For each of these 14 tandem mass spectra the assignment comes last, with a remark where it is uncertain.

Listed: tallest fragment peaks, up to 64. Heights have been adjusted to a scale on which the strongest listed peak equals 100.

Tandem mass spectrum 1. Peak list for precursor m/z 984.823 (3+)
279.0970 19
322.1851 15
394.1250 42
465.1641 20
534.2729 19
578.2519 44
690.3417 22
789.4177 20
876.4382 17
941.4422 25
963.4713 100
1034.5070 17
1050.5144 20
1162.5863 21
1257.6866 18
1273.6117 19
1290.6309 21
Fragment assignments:
ion	m/z
y5	690.3417
y6 +V	789.4177
y7 +S	876.4382
y8 +S	963.4713
y9 +A	1034.5070
y10 +Q	1162.5863
y11 +Q	1290.6309
b2 +DY	279.0970
b3 +D	394.1250
b4 +A	465.1641
b5 +L	578.2519
y11-NH3	1273.6117
First choice: DYDALFPVAEDISLLQQASSVLD(cam)ETR, 0.20; alternatively DYDALFPVAEDISLLQQASSVLDE(cam)TR, 0.15
Precursor neutral mass: 2951.447 Da

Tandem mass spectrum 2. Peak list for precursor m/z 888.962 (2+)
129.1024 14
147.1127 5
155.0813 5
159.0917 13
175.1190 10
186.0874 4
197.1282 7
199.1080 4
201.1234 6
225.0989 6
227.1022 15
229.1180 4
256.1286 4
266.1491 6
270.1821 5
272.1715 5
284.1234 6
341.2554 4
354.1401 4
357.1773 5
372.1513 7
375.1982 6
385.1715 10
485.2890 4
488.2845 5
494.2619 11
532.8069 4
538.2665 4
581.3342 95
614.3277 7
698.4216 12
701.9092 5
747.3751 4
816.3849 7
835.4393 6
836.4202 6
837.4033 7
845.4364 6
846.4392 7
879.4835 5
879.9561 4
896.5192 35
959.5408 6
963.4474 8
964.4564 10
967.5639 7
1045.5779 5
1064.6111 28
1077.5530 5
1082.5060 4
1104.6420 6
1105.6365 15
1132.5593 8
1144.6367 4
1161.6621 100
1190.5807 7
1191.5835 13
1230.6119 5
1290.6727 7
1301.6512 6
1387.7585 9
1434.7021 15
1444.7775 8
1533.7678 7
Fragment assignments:
ion	m/z
y1 +R	175.1190
y3 +AE	375.1982
y4 +L	488.2845
y6 +PL	698.4216
y8 +PT	896.5192
y9 +A	967.5639
y10 +P	1064.6111
y10 2+	532.8069
y11 +P	1161.6621
y11 2+	581.3342
y13 +PE	1387.7585
y14 +G	1444.7775
y11-NH3	1144.6367
b4-H2O	372.1513
precursor-H2O 2+	879.9561
int(GP)	155.0813
int(PT)	199.1080
int(PE)	227.1022
int(TGP)	256.1286
int(PPA)	266.1491
int(GPE)	284.1234
int(TGPE)	385.1715
First choice: (cam)-SSTGPEPPAPTPLLAER, 0.75
Precursor neutral mass: 1775.909 Da

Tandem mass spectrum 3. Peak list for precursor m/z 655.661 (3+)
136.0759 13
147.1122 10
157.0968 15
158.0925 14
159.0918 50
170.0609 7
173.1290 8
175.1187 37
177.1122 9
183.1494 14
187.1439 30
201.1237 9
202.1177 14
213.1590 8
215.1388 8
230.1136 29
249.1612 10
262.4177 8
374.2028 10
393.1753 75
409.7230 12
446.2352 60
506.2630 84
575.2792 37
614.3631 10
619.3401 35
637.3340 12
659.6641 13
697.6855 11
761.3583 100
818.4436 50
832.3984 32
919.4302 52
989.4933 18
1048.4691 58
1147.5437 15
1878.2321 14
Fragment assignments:
ion	m/z
y1 +R	175.1187
y4 +GVD	446.2352
y5 +E	575.2792
y6 +W	761.3583
y7 +A	832.3984
y8 +S	919.4302
y9 +E	1048.4691
y10 +V	1147.5437
b2 +(cam)-TA	230.1136
b3 +Y	393.1753
b4 +I	506.2630
b5 +L	619.3401
b7 +QA	818.4436
y1-NH3	158.0925
a2	202.1177
int(GV)	157.0968
imm Y	136.0759
imm W	159.0918
First choice: (cam)-TAYILQAVESAWEGVDR, 0.70
Precursor neutral mass: 1963.961 Da

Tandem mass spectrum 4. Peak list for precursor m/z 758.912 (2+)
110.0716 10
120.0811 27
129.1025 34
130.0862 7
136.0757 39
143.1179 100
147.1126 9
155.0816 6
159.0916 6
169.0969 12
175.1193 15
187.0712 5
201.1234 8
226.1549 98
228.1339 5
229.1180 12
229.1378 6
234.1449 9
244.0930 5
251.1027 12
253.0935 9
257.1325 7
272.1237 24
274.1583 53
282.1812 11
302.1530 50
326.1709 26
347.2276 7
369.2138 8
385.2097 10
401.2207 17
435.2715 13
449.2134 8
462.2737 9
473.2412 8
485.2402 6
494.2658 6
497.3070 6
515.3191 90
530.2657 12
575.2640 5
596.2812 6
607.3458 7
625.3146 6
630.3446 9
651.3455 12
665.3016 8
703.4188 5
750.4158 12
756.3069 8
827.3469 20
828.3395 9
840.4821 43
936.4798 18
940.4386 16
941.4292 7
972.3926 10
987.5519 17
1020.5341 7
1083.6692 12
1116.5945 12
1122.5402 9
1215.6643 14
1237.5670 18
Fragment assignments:
ion	m/z
y1 +K	147.1126
y2 +S	234.1449
y3 +L	347.2276
y5 +PA	515.3191
y6 +D	630.3446
y8 +PL	840.4821
y9 +F	987.5519
y10 +E	1116.5945
y11 +V	1215.6643
b2 +(cam)-LM	302.1530
b3 +V	401.2207
b4 +E	530.2657
y1-H2O	129.1025
y1-NH3	130.0862
y5-H2O	497.3070
a1	143.1179
a2	274.1583
int(PA)	169.0969
int(LS)	201.1234
int(VE)	229.1180
int(PAL)	282.1812
int(PLD)	326.1709
int(PALS)	369.2138
int(VEFP)	473.2412
int(PLDPAL)	607.3458
imm F	120.0811
First choice: (cam)-LMVEFPLDPALSK, 0.55; alternatively LM(cam)VEFPLDPALSK, 0.20
Precursor neutral mass: 1515.809 Da

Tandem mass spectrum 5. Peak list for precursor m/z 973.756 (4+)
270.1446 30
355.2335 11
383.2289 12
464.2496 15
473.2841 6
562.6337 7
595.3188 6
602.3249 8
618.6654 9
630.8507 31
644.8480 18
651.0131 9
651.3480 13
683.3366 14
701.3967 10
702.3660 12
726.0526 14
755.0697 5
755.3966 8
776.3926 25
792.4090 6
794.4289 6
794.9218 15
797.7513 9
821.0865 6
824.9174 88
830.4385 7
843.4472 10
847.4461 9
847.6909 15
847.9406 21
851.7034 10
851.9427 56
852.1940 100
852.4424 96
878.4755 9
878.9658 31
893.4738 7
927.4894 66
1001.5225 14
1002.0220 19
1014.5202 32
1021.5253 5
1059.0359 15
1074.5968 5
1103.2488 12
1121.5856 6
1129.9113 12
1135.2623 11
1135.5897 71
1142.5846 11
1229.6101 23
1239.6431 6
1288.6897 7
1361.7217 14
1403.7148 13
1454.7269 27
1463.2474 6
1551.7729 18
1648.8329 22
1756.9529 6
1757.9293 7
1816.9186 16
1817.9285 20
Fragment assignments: none
First choice: unknown
Precursor neutral mass: 3890.995 Da

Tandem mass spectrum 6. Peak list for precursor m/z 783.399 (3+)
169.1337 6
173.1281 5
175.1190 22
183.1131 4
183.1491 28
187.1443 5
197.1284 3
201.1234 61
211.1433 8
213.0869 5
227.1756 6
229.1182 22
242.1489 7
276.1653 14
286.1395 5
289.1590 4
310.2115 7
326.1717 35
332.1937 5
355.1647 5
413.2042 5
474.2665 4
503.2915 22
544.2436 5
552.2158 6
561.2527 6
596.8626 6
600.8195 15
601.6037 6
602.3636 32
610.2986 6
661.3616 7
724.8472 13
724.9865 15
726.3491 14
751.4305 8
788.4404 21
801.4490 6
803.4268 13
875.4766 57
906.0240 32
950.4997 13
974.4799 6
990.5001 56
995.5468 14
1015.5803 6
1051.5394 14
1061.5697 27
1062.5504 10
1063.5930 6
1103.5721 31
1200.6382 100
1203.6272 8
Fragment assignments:
ion	m/z
y1 +R	175.1190
y2 +T	276.1653
y4 +NI	503.2915
y5 +V	602.3636
y6 +W	788.4404
y7 +S	875.4766
y8 +D	990.5001
y9 +L	1103.5721
y10 +P	1200.6382
y10 2+	600.8195
b2 +DL	229.1182
b3 +G	286.1395
b6 +SST	561.2527
y20-NH3 2+	1051.5394
b4-H2O	355.1647
a2	201.1234
int(LP-CO)	183.1491
int(LP)	211.1433
int(PLD)	326.1717
int(PLDS)	413.2042
First choice: DLGSSTDLGTSLPLDSWVNITR as its M+1 isotope, 0.99
Organism: Homo sapiens
Precursor neutral mass: 2347.175 Da (M+1 peak)

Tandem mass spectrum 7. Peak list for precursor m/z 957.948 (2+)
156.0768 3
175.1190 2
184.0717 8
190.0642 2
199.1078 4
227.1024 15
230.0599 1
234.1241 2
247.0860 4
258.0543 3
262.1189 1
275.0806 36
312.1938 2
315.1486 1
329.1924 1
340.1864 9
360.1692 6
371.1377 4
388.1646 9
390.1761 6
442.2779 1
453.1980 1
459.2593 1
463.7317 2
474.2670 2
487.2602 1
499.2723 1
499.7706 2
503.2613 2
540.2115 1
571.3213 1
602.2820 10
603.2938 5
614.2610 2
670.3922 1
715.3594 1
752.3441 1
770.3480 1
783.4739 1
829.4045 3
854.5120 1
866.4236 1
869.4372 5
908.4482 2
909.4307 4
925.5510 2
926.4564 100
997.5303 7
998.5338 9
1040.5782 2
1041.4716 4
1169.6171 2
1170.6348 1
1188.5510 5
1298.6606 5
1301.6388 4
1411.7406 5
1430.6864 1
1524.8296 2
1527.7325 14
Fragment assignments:
ion	m/z
y1 +R	175.1190
y4 +QE(cam)N	603.2938
y8	1040.5782
y9 +E	1169.6171
y10 +E	1298.6606
First choice: NESASQEELRPAQE(cam)NR, 0.35
Precursor neutral mass: 1913.881 Da

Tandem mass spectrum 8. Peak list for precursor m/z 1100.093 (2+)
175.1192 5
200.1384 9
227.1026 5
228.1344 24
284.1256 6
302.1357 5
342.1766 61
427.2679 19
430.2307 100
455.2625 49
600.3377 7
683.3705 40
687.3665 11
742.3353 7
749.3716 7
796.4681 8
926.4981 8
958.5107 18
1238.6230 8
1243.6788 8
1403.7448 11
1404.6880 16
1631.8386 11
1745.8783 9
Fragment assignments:
ion	m/z
y4	430.2307
y6 +GI	600.3377
y7 +S	687.3665
y10 +SAL	958.5107
y13 +TAL	1243.6788
y14 +C(cam)	1403.7448
y16 +DL	1631.8386
b2 +(cam)-IG	228.1344
b3 +N	342.1766
b4 +I	455.2625
b6 +LD	683.3705
b7 +L	796.4681
a2	200.1384
a4	427.2679
int(PAD)	284.1256
First choice: (cam)-IGNILDLC(cam)TALSALSGIPADK, 0.75
Precursor neutral mass: 2198.171 Da

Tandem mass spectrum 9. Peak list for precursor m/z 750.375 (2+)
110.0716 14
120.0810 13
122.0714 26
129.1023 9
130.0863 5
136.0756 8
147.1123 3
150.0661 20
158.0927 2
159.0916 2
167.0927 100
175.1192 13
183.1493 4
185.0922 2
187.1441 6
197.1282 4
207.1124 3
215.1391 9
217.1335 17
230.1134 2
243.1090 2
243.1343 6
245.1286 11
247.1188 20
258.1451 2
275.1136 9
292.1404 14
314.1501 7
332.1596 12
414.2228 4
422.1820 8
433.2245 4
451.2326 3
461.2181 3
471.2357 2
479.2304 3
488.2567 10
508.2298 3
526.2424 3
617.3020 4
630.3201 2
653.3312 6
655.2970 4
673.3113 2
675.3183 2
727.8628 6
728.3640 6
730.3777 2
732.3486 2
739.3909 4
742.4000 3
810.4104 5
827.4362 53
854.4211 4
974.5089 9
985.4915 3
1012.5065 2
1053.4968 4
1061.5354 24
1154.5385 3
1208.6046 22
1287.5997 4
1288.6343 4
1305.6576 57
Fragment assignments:
ion	m/z
y1 +R	175.1192
y4 +NQA	488.2567
y5 +E	617.3020
y6 +L	730.3777
y7 +P	827.4362
y7 2+	414.2228
y8 +F	974.5089
y9 +S	1061.5354
y10 +F	1208.6046
y11 +P	1305.6576
y11 2+	653.3312
b2 +(cam)-HP	292.1404
b4 +FS	526.2424
b5 +F	673.3113
y1-NH3	158.0927
y4-NH3	471.2357
y7-NH3	810.4104
y11-NH3	1288.6343
b4-H2O	508.2298
b5-H2O	655.2970
b7-H2O 2+	433.2245
a1	167.0927
int(LE-CO)	215.1391
int(PF-CO)	217.1335
int(NQ)	243.1090
int(LE)	243.1343
int(PF)	245.1286
int(PFS-H2O)	314.1501
int(PFS)	332.1596
int(PFSF)	479.2304
imm H	110.0716
imm F	120.0810
First choice: (cam)-HPFSFPLENQAR, 0.55; alternatively H(cam)PFSFPLENQAR, 0.30
Organism: Homo sapiens
Precursor neutral mass: 1498.735 Da

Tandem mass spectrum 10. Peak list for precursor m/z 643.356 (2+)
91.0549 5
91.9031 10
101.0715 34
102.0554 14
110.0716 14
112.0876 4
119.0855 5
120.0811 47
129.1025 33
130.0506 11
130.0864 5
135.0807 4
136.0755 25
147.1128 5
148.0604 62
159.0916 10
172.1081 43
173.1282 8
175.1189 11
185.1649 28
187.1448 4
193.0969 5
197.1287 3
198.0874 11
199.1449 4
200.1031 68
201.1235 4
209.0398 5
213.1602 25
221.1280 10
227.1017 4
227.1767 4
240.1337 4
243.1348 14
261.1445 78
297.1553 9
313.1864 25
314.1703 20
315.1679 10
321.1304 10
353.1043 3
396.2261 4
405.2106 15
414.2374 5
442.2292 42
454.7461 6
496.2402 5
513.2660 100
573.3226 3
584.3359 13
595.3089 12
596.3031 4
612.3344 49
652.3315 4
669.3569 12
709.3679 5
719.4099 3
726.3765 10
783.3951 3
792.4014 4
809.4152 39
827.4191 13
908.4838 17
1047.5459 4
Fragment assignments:
ion	m/z
y1 +E	148.0604
y2 +L	261.1445
b2 +(cam)-AA	200.1031
b3 +L	313.1864
b4 +E	442.2292
b5 +A	513.2660
b6 +V	612.3344
b7 +G	669.3569
b8 +G	726.3765
b9 +T	827.4191
y1-H2O	130.0506
y2-H2O	243.1348
b9-H2O	809.4152
b10-H2O	908.4838
a1	101.0715
a2	172.1081
a4	414.2374
a6	584.3359
int(TV-CO)	173.1282
int(VL-CO)	185.1649
int(VV)	199.1449
int(TV)	201.1235
int(VL)	213.1602
int(ALE)	314.1703
int(VGGT)	315.1679
imm E	102.0554
First choice: (cam)-AALEAVGGTVVLE, 0.75
Precursor neutral mass: 1284.697 Da

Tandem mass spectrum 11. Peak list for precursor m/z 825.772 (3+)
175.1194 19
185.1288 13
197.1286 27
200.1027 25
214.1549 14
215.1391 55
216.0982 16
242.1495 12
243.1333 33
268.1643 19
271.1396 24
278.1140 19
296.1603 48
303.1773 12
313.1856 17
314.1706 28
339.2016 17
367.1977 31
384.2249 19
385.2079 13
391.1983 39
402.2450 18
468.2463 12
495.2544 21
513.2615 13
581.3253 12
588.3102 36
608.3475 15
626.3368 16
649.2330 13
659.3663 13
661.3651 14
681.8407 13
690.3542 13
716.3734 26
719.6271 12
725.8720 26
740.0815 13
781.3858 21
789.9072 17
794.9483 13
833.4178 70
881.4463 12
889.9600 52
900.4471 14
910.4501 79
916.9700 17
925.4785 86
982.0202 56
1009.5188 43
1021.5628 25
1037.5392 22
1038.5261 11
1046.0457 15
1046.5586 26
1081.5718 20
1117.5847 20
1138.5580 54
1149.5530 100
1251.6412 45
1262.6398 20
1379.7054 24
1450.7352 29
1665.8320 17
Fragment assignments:
ion	m/z
y1 +R	175.1194
y2 +Q	303.1773
y3 +V	402.2450
y5 +GE	588.3102
y6 +Q	716.3734
y7 +H(cam)	910.4501
y8 +V	1009.5188
y9 +E	1138.5580
y10 +L	1251.6412
y11 +Q	1379.7054
y11 2+	690.3542
y12 +A	1450.7352
y12 2+	725.8720
y13 2+ +Q	789.9072
y14 +S	1665.8320
y14 2+	833.4178
y15 2+ +L	889.9600
y16 2+ +A	925.4785
y17 2+ +L	982.0202
y18 2+ +Q	1046.0457
y19 2+ +A	1081.5718
b2 +EL	243.1333
b3 +A	314.1706
b4 +A	385.2079
b5 +Q	513.2615
b19 2+	1037.5392
y11-NH3 2+	681.8407
y13-NH3 2+	781.3858
y15-NH3 2+	881.4463
y16-NH3 2+	916.9700
b3-H2O	296.1603
b4-H2O	367.1977
b5-H2O	495.2544
a2	215.1391
int(LA)	185.1288
int(AQ)	200.1027
int(QL-CO)	214.1549
int(SQ)	216.0982
int(QL)	242.1495
int(AAQ)	271.1396
int(AQL)	313.1856
int(LAAQ)	384.2249
First choice: ELAAQLALSQAQLEVH(cam)QGEVQR, 0.75
Precursor neutral mass: 2474.294 Da

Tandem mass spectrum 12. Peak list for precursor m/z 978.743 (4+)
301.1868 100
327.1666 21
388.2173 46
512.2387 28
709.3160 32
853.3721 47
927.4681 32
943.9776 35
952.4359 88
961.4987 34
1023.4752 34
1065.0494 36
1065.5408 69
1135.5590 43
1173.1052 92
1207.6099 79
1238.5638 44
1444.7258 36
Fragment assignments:
ion	m/z
y3 +PGK	301.1868
y4 +S	388.2173
y12	1444.7258
y16 2+	943.9776
y18 2+ +IE	1065.0494
y21 2+ +ADV	1207.6099
b9	853.3721
b10 +V	952.4359
b11 +A	1023.4752
b13 +SQ	1238.5638
First choice: SGPPGEEAQVASQFIADVIENSQIIQK(cam)EDLC(cam)ISPGK, 0.20; alternatively SGPPGEEAQVASQFIADVIENSQIIQKED(cam)LC(cam)ISPGK, 0.10; alternatively SGPPGEEAQVASQFIADVIENSQIIQKE(cam)DLC(cam)ISPGK, 0.05
Precursor neutral mass: 3910.943 Da

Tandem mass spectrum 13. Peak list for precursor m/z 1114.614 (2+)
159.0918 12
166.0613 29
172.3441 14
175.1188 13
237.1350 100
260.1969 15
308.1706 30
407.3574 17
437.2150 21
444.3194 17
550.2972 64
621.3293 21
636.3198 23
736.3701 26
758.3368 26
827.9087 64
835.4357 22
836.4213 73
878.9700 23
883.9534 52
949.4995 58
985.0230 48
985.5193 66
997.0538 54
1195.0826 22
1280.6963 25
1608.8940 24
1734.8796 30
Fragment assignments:
ion	m/z
y2 +IK	260.1969
y4 +LA	444.3194
y12	1280.6963
b2 +VH	237.1350
b3 +A	308.1706
b4 +E	437.2150
b5 +L	550.2972
b6 +A	621.3293
b7 +D	736.3701
b8 +V	835.4357
b12 2+	636.3198
b16 2+	836.4213
b18 2+ +IL	949.4995
b19 2+ +A	985.0230
b17-H2O 2+	883.9534
b19 2+ isotope	985.5193
First choice: VHAELADVLTEAVVDSILAIK with a sodium ion in place of a proton (+21.982 Da); the site is not settled, 0.90
Organism: Homo sapiens
Precursor neutral mass: 2227.213 Da

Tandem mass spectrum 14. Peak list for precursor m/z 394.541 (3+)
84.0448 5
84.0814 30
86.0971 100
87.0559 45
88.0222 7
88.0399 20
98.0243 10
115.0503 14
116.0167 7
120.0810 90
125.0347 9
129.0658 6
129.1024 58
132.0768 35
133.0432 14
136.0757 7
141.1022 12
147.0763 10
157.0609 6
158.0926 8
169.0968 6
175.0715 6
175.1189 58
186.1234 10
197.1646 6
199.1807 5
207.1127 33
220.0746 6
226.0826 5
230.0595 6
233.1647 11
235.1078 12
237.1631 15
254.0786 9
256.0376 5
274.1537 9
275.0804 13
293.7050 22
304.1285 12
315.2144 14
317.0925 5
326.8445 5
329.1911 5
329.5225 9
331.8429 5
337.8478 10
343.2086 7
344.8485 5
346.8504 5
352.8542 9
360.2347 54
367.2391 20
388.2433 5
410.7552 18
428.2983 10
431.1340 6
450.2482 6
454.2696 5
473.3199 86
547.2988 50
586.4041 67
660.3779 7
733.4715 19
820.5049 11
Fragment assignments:
ion	m/z
y1 +R	175.1189
y2 +K(cam)	360.2347
y3 +I	473.3199
y3 2+	237.1631
y4 +L	586.4041
y4 2+	293.7050
y5 +F	733.4715
y5 2+	367.2391
y6 +S	820.5049
y6 2+	410.7552
y7 2+ +S	454.2696
b2 +NC(cam)	275.0804
y1-NH3	158.0926
y2-NH3	343.2086
b4-H2O	431.1340
a1	87.0559
int(SS-CO)	147.0763
int(SS-H2O)	157.0609
int(SS)	175.0715
int(SF-CO)	207.1127
int(SF)	235.1078
imm L/I	86.0971
imm F	120.0810
imm C(cam)	133.0432
First choice: NC(cam)SSFLIK(cam)R, 0.90
Organism: Homo sapiens
Precursor neutral mass: 1180.601 Da

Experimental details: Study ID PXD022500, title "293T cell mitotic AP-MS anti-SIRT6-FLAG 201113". Taxonomy: Homo sapiens. The sample: strain: HEK293T; material: cells; treatment: paclitaxel (mitotic arrest); time: mitosis; medium: DMEM with 10% fetal bovine serum; extract: anti-FLAG immunoprecipitation, in-gel digest. Protein cleavage by trypsin. Fragmentation was carried out by HCD, with Q Exactive HF as the instrument.